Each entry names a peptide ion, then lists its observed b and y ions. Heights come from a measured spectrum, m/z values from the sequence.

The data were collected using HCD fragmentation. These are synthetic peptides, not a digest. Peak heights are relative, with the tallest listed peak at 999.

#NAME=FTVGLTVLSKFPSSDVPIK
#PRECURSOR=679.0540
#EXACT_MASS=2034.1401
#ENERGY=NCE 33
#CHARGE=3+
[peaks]
147.113,636 [y1]
249.123,672 [b2]
260.197,285 [y2]
357.250,999 [y3]
405.213,124 [b4]
456.318,491 [y4]
602.832,232 [y11++]
708.909,157 [y13++]
759.432,351 [y14++]
842.462,887 [y8]
844.485,666 [y16++]
894.019,324 [y17++]
944.543,331 [y18++]
989.530,542 [y9]
1204.657,505 [y11]
1317.741,162 [y12]

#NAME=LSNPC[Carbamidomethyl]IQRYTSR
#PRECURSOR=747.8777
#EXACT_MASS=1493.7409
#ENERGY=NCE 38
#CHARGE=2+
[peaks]
175.119,999 [y1]
201.123,352 [b2]
262.151,238 [y2]
315.166,163 [b3]
363.199,192 [y3]
405.714,26 [y6++]
412.219,28 [b4]
462.257,84 [y7++]
526.262,496 [y4]
542.272,42 [y8++]
572.250,91 [b5]
590.798,895 [y9++]
647.820,290 [y10++]
691.336,320 [y11++]
810.422,35 [y6]
969.493,115 [b8]
1180.589,51 [y9]
1233.604,40 [b10]
1320.636,113 [b11]

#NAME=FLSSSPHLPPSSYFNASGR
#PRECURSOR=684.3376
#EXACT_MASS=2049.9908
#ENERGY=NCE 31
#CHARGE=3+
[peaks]
175.119,32 [y1]
232.140,25 [y2]
261.160,194 [b2]
319.172,46 [y3]
326.164,9 [y6++]
348.192,80 [b3]
378.687,11 [b7++]
390.210,82 [y4]
435.229,42 [b8++]
504.252,208 [y5]
543.254,46 [y10++]
591.781,328 [y11++]
651.321,190 [y6]
716.852,10 [y13++]
756.367,45 [b7]
765.378,47 [y14++]
814.384,56 [y7]
831.402,8 [b15++]
869.452,70 [b8]
895.926,139 [y17++]
901.416,59 [y8]
952.469,35 [y18++]
988.448,71 [y9]
1085.501,131 [y10]
1182.554,999 [y11]
1237.621,16 [b12]
1295.638,70 [y12]
1432.697,17 [y13]

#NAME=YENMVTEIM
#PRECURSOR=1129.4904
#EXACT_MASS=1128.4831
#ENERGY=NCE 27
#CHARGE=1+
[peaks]
150.058,15 [y1]
263.142,135 [y2]
293.113,231 [b2]
392.185,44 [y3]
407.156,999 [b3]
493.233,56 [y4]
538.197,599 [b4]
637.265,417 [b5]
738.313,186 [b6]
867.355,309 [b7]
980.439,165 [b8]

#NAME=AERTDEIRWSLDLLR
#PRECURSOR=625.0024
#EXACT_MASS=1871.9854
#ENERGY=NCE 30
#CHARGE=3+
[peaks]
175.119,353 [y1]
201.087,87 [b2]
288.203,24 [y2]
357.188,40 [b3]
401.287,360 [y3]
486.249,148 [b8++]
516.314,46 [y4]
529.809,27 [y8++]
573.263,251 [b5]
579.289,15 [b9++]
586.351,999 [y9++]
622.805,23 [b10++]
629.398,62 [y5]
650.872,332 [y10++]
702.305,413 [b6]
708.386,48 [y11++]
716.430,79 [y6]
736.860,757 [b12++]
758.910,137 [y12++]
793.402,151 [b13++]
815.389,24 [b7]
836.960,18 [y13++]
849.944,205 [b14++]
902.509,119 [y7]

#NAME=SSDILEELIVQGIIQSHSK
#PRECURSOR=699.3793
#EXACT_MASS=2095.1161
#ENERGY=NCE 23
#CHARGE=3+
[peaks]
147.113,5 [y1]
175.071,19 [b2]
290.098,54 [b3]
403.182,45 [b4]
516.266,20 [b5]
548.809,6 [y10++]
605.351,5 [y11++]
645.309,6 [b6]
661.893,22 [y12++]
699.378,999 [y6]
726.414,47 [y13++]
790.936,150 [y14++]
847.478,267 [y15++]
904.020,45 [y16++]
961.533,126 [y17++]
1005.049,7 [y18++]